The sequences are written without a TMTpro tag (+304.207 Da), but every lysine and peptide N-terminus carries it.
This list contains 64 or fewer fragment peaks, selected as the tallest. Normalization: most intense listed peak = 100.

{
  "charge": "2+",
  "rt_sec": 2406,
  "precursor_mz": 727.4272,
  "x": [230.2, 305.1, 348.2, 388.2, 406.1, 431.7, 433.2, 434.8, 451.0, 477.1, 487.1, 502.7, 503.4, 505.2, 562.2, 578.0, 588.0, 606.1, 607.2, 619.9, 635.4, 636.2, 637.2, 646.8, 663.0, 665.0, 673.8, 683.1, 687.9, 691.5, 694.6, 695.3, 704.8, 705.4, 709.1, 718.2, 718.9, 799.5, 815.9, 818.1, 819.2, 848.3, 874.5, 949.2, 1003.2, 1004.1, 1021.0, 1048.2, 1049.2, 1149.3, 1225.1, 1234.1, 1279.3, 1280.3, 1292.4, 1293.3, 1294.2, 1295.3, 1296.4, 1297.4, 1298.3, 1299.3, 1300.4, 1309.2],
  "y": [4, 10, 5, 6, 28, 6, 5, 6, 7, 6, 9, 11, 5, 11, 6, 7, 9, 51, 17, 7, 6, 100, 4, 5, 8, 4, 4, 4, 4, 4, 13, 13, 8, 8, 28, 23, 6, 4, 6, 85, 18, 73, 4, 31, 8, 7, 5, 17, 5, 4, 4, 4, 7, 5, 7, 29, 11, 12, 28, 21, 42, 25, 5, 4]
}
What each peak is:
- 451.0: y1
- 636.2: y3
- 848.3: y5
- 949.2: y6
- 1048.2: y7
- 406.1: b1
- 505.2: b2
- 606.1: b3
- 818.1: b5
- 1003.2: b7
- 433.2: y1-H2O
- 562.2: y2-NH3
- 487.1: b2-H2O
- 588.0: b3-H2O
- 477.1: a2
- 578.0: a3
- 718.2: prec-H2O^2+
- 607.2: b3 M+1
- 637.2: y3 M+1
- 819.2: b5 M+1
- 1004.1: b7 M+1
- 1049.2: y7 M+1
Assignment: TVTPDGQK
Confidence: 95%
Lower-ranked matches: none
Mods: only the fixed ones
Calculated monoisotopic mass: 1452.8433 Da
Mass error: -2.4 ppm
Intensity explained: 57%
Backbone bonds with an ion: 5 of 7
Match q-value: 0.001
Neutral mass: 1452.840 Da
Stretches of unproven order: P4-D5, G6-Q7

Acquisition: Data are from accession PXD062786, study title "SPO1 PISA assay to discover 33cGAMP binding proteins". Source organism: Bacillus phage SPO1. The study asks which proteins in Bacillus phage SPO1-infected cell lysate bind the bacterial immune signal 3′3′-cGAMP, as part of discovering the anti-CBASS protein Acb4. Lysates were incubated with buffer, 3′3′-cGAMP or 3′3′-cGG, heated across a temperature gradient, and the soluble proteins were compared by TMT-multiplexed proteome integral solubility alteration (PISA) proteomics. Conditions of this sample: material: phage-infected cell lysate; extract: soluble protein after heat treatment (PISA); multiplexed conditions: buffer control, 3′3′-cGAMP 200 µM, 3′3′-cGG 200 µM; heat gradient 48–58 °C. Peptides were produced with trypsin as the protease. Instrument: Orbitrap Eclipse, CID. Fragment m/z values are accurate only to about 0.5.